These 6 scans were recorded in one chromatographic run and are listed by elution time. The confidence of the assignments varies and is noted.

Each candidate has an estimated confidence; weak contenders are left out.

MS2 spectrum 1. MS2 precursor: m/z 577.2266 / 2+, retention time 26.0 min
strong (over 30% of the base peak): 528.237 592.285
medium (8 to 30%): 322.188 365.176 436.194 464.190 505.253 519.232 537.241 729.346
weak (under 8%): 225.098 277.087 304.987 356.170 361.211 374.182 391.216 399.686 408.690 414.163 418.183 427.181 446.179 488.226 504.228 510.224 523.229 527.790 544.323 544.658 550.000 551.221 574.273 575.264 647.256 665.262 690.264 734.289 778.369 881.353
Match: (-17.03)-QAGSHSNS(+79.97)FR (confidence 99%)
Identified fragments: internal SH (225.098), y2 (322.188), y6-H3PO4^2 (365.176), y3-H3PO4 (391.216), y7-H3PO4^2 (408.690), y6^2 (414.163), a5 (436.194), b5-H2O (446.179), b5 (464.190), y4-H3PO4 (505.253), a6 (523.229), p-H3PO4^2 (528.237), b6 (551.221), y5-H3PO4 (592.285), b7-H2O (647.256), b7 (665.262), y5 (690.264), y6-H3PO4 (729.346), b8-H3PO4 (734.289), b9-H3PO4 (881.353)

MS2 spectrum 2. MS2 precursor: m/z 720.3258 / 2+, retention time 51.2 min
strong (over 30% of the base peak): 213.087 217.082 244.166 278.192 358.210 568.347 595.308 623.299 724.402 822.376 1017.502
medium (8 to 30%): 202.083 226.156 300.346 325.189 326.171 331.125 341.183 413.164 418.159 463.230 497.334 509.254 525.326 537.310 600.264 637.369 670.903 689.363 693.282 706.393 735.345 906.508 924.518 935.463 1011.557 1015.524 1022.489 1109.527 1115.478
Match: TDNSSLSS(+79.97)PLNPK (confidence 99%)
Identified fragments: internal NS (202.083), b2 (217.082), y2-H2O (226.156), y2 (244.166), internal PLN (325.189), b3 (331.125), y3-NH3 (341.183), y3 (358.210), b4 (418.159), y5 (568.347), b6-H2O (600.264), y6-H3PO4 (637.369), y7-H3PO4 (724.402), y6 (735.345), y7 (822.376), y9-H3PO4 (924.518), y8 (935.463), y10-H3PO4 (1011.557), y9 (1022.489), y10 (1109.527)

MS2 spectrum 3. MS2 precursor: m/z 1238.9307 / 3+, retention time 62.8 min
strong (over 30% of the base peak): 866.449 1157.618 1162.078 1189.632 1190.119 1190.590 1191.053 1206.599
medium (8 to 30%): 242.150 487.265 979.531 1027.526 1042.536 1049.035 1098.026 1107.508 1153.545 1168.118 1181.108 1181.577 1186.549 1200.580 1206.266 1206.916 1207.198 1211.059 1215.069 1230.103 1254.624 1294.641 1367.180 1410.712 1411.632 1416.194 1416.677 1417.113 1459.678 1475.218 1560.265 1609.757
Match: LQQGAGLESPQGQPEPGAAS(+79.97)PQRQQDLHLESPQR (confidence 90%)
Identified fragments: b2 (242.150), y4 (487.265), y7 (866.449), y8 (979.531), y19-H3PO4^2 (1049.035), y19^2 (1098.026), y20-H2O^2 (1153.545), y21-H3PO4^2 (1162.078), p-H3PO4^3 (1206.266), p-H3PO4^3 M+1 (1206.599), y21^2 (1211.059), y23-H3PO4^2 (1254.624), b13 (1294.641), y25-H3PO4^2 (1367.180), y26-H3PO4^2 (1410.712), b27-NH3^2 (1416.677), y26^2 (1459.678), y27-H3PO4^2 (1475.218), y29-H3PO4^2 (1560.265)

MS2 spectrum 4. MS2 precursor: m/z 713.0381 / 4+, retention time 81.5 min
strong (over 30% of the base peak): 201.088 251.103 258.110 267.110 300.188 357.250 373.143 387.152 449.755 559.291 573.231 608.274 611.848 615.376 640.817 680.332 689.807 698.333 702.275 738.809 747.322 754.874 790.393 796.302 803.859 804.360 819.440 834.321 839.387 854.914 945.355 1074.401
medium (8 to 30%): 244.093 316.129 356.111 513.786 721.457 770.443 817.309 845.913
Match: AEGEWEDQEALDYFS(+79.97)DKES(+79.97)GKQK (confidence 95%)
Identified fragments: b2 (201.088), b3 (258.110), b4 (387.152), b5 (573.231), y10-H3PO4^2 (608.274), y11-H3PO4^2 (689.807), b6 (702.275), y12-H3PO4^2 (747.322), y12^2 (796.302), y13-H3PO4^2 (803.859), y13-H3PO4^2 M+1 (804.360), b7 (817.309), y14-H3PO4^2 (839.387), b8 (945.355), b9 (1074.401)

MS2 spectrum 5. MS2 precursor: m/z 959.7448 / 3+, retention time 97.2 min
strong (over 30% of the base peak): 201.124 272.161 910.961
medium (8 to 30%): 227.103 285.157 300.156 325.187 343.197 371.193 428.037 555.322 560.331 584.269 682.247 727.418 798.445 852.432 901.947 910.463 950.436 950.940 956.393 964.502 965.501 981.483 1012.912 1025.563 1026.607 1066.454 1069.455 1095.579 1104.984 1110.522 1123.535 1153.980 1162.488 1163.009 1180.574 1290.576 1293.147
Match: no peptide assigned

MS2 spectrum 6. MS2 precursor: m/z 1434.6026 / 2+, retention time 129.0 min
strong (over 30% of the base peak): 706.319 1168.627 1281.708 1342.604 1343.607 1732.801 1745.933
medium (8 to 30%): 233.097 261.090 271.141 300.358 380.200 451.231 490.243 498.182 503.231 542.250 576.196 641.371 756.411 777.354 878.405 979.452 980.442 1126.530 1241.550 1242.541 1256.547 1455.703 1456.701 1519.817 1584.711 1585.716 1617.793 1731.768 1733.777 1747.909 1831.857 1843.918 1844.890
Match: (+42.01)-AADS(+79.97)EPESEVFEITDFTTASEWER (confidence 75%) or (+42.01)-AADSEPES(+79.97)EVFEITDFTTASEWER (confidence 20%)
Too few site-determining ions to place the modification firmly.
Identified fragments, assuming the first: y3 (490.243), b5-H3PO4 (498.182), internal PESEV (542.250), y5 (706.319), y6 (777.354), y7 (878.405), y8 (979.452), y16^2 (980.442), y9 (1126.530), y10 (1241.550), y11 (1342.604), y11 M+1 (1343.607), y12 (1455.703), y12 M+1 (1456.701), y13 (1584.711), y13 M+1 (1585.716), y14 (1731.768)

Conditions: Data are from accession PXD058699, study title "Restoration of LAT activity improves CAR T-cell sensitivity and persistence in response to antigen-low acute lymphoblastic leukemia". Organism(s): Homo sapiens. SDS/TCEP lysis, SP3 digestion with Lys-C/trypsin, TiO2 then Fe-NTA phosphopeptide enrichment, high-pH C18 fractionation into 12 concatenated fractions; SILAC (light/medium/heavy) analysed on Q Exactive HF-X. The sample: strain: Jurkat (CD22BBz CAR clone) co-incubated with NALM6; material: cells; time: 15 min co-incubation; extract: phosphopeptides (TiO2 and Fe-NTA enrichment); fraction: high pH fraction 11. Cleaved with trypsin. The spectra come from Q Exactive HF-X, and fragmentation was by HCD.